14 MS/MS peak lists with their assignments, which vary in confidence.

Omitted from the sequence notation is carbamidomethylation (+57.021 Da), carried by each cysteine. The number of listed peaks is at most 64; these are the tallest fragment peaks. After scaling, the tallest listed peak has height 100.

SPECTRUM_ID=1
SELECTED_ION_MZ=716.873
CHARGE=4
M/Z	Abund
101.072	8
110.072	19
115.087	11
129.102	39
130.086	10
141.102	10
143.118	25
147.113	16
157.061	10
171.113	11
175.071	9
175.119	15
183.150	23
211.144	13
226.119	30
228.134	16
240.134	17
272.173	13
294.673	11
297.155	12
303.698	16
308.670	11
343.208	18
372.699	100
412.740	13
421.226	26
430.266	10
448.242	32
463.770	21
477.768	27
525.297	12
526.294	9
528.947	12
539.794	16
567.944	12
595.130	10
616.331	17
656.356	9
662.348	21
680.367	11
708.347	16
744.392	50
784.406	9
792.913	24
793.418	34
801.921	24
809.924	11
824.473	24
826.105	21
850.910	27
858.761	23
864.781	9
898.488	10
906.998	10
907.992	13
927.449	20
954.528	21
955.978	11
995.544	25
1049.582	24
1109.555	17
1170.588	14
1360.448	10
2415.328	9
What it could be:
1) RPGHPAQPLPLPQTASS[+79.9663]PQPQQKAPR, probability 70%
2) RPGHPAQPLPLPQTAS[+79.9663]SPQPQQKAPR, probability 15%
3) RPGHPAQPLPLPQT[+79.9663]ASSPQPQQKAPR, probability 10%
The site of the modification is ambiguous.
Protein's organism: Homo sapiens
Fragment annotation (best match):
- y1, 175.119
- y2, 272.173
- y3, 343.208
- y7, 824.473
- y7(2+), 412.740
- y9, 1049.582
- y9(2+), 525.297
- y15(2+), 850.910
- y17(2+), 955.978
- b4, 448.242
- b6, 616.331
- b6(2+), 308.670
- b7, 744.392
- b7(2+), 372.699
- b8(2+), 421.226
- b9, 954.528
- b9(2+), 477.768
- b10(2+), 526.294
- y15-H3PO4(2+), 801.921
- y17-H3PO4(2+), 906.998
- b18-H3PO4(2+), 907.992
- int PL-CO, 183.150
- int PL, 211.144
- int QP, 226.119
- int PAQ, 297.155
- imm. Q, 101.072
- imm. H, 110.072

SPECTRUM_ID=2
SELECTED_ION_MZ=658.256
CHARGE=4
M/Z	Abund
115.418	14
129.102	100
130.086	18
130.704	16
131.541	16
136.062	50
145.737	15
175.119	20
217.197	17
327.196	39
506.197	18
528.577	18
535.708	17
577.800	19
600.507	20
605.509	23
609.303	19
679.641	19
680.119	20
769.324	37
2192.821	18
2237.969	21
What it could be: no peptide assigned

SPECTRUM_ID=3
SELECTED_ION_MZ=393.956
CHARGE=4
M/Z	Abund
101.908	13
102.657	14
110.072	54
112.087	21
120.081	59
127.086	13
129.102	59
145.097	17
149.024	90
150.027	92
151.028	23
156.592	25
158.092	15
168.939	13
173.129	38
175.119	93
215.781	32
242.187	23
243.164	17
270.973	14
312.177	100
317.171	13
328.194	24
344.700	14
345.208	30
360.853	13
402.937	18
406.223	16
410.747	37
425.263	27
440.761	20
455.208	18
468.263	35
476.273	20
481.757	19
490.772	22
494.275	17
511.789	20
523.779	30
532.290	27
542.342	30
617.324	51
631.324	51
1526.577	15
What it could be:
1) KLS[+79.9663]TQDRPAAIHR, probability 60%
2) KLST[+79.9663]QDRPAAIHR, probability 40%
The site of the modification is ambiguous.
Protein's organism: Homo sapiens
Fragment annotation (best match):
- y1, 175.119
- y2, 312.177
- y2(2+), 156.592
- y3, 425.263
- y7(2+), 410.747
- y8(2+), 468.263
- y9(2+), 532.290
- b2, 242.187
- b7(2+), 455.208
- b11(2+), 631.324
- y1-NH3, 158.092
- y9-NH3(2+), 523.779
- y11-H3PO4(2+), 617.324
- b7-H3PO4(2+), 406.223
- imm. H, 110.072
- imm. R-NH3, 112.087

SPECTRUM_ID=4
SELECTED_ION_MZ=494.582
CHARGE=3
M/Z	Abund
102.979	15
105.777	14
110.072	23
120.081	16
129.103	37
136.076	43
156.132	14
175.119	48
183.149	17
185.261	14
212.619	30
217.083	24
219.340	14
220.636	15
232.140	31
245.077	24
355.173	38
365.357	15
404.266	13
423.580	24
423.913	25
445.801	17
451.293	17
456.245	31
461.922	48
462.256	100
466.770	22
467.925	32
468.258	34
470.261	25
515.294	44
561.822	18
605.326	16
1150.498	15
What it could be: no confident match

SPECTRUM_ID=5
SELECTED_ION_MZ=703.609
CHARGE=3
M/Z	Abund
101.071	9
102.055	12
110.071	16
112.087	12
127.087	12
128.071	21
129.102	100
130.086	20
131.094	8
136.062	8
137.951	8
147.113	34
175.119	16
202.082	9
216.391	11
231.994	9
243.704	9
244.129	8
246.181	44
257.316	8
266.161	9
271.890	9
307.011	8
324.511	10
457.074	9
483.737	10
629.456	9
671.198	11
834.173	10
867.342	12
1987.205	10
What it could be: none found

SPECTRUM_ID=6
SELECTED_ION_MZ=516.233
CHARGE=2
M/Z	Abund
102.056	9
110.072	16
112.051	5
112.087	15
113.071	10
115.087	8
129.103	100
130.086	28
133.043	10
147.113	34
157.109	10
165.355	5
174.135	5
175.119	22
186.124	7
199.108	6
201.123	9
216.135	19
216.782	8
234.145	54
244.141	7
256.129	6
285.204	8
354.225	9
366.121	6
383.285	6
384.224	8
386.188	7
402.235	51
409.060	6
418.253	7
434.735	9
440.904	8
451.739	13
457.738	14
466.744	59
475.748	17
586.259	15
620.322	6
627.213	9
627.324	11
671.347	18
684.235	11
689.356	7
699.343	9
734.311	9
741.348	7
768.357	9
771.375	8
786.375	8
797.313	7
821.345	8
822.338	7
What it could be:
1) KGS[+79.9663]VSVCSK, probability 50%
2) KGSVS[+79.9663]VCSK, probability 35%
3) KGSVSVCS[+79.9663]K, probability 5%
The site of the modification is ambiguous.
Protein's organism: Homo sapiens
Fragment annotation (best match):
- y1, 147.113
- y2, 234.145
- b2, 186.124
- y1-H2O, 129.103
- y1-NH3, 130.086
- y2-H2O, 216.135
- b4-H3PO4, 354.225
- imm. C(cam), 133.043
Looks chimeric with: RSS[+79.9663]SEGLSK, 2+, precursor 515.73. Ions: b2 244.141, y6 620.322, b5 627.213, b6 684.235, b7 797.313

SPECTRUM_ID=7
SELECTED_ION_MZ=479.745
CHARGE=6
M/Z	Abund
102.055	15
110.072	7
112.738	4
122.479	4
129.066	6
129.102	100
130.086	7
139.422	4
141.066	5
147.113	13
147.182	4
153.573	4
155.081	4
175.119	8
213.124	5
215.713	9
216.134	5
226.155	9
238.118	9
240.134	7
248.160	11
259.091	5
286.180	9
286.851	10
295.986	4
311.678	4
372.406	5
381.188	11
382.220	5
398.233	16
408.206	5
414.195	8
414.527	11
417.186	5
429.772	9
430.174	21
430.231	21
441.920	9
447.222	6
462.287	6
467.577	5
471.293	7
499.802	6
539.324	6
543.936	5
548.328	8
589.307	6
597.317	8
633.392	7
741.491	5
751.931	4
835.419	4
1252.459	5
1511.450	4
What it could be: none found

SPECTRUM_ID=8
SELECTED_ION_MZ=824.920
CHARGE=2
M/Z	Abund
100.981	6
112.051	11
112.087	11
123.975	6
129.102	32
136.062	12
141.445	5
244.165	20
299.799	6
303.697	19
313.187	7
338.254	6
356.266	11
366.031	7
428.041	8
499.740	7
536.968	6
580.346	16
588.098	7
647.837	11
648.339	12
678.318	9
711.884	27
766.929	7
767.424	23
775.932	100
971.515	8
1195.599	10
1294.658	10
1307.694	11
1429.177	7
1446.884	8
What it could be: no confident match

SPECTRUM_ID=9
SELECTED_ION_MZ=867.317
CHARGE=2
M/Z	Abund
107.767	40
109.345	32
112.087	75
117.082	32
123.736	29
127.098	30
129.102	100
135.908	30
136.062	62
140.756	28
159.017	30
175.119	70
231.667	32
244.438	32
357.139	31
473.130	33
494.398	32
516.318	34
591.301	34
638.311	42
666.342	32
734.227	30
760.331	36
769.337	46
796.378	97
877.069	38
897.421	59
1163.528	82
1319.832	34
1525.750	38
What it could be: no reliable match

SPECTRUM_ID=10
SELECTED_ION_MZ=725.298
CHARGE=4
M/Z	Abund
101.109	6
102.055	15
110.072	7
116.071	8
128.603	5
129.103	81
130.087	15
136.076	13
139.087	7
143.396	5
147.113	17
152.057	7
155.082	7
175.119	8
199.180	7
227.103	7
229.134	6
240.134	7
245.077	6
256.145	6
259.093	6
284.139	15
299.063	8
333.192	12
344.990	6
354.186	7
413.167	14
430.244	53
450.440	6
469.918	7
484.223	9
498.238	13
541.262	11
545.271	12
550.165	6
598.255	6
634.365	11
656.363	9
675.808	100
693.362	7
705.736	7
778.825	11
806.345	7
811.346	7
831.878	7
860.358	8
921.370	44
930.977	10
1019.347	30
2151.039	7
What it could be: unidentified

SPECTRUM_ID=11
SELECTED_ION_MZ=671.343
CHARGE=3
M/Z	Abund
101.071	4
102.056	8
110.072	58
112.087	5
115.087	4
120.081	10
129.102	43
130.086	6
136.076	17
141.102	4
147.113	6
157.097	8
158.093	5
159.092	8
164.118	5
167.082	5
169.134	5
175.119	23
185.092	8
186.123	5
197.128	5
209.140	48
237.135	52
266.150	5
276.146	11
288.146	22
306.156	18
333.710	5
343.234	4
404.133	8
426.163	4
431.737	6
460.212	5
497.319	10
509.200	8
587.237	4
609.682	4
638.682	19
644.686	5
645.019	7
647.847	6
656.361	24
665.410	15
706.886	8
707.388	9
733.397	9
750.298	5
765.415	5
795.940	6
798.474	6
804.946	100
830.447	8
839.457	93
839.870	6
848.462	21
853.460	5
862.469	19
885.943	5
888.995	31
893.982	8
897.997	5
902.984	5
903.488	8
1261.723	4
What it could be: unidentified

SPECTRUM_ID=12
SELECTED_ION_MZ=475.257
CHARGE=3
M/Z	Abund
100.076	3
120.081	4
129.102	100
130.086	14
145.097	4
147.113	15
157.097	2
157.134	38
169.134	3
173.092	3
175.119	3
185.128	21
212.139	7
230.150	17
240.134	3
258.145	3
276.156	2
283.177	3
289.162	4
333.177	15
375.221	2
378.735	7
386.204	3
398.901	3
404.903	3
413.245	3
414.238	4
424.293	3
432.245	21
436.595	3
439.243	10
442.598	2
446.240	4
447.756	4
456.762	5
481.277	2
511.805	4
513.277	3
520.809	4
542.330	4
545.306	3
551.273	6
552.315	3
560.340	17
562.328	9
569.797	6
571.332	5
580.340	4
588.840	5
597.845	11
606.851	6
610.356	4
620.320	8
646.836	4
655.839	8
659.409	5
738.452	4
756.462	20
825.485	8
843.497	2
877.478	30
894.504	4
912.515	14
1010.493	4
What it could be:
1) LATKSS[+79.9663]PVKVGEK, probability 95%
Modifications: phosphorylation on S6
Theoretical neutral mass: 1422.7483 Da
Bond coverage: 11 of 12
Protein's organism: Homo sapiens
Fragment annotation:
- y1, 147.113
- y2, 276.156
- y3, 333.177
- y4, 432.245
- y5, 560.340
- y6, 659.409
- y7, 756.462
- y7(2+), 378.735
- y9, 1010.493
- y10(2+), 569.797
- y11(2+), 620.320
- y12(2+), 655.839
- b2, 185.128
- y1-H2O, 129.102
- y1-NH3, 130.086
- y2-H2O, 258.145
- y4-H2O, 414.238
- y5-H2O, 542.330
- y7-H2O, 738.452
- y8-H3PO4, 825.485
- y8-H3PO4(2+), 413.245
- y9-H3PO4, 912.515
- y9-H3PO4(2+), 456.762
- y10-H3PO4(2+), 520.809
- y11-H3PO4(2+), 571.332
- y12-H3PO4(2+), 606.851
- y12-H2O(2+), 646.836
- a2, 157.134
- parent-H3PO4(3+), 442.598
- int AT-CO, 145.097
- int VG, 157.097
- int AT, 173.092
- int TK-H2O, 212.139
- int TK, 230.150
- int PVKV, 424.293
- int PVKVGE, 610.356

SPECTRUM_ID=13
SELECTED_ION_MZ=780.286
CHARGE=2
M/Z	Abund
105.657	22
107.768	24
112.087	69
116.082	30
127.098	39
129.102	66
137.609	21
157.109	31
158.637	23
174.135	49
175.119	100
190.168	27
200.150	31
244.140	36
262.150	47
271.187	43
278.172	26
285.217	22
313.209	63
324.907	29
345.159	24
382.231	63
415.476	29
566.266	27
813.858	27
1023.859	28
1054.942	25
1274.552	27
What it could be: unknown

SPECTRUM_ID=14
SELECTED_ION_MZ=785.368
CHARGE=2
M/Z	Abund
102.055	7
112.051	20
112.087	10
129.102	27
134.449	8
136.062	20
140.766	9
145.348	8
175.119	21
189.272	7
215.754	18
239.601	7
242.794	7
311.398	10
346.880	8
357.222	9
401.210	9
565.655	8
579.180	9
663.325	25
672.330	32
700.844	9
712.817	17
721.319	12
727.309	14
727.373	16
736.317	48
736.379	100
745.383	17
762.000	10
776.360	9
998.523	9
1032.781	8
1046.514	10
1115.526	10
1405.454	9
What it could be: unidentified

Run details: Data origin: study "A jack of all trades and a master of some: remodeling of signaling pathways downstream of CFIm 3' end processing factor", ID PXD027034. Material from Homo sapiens was analysed. Tandem mass spectra were obtained on Q Exactive HF.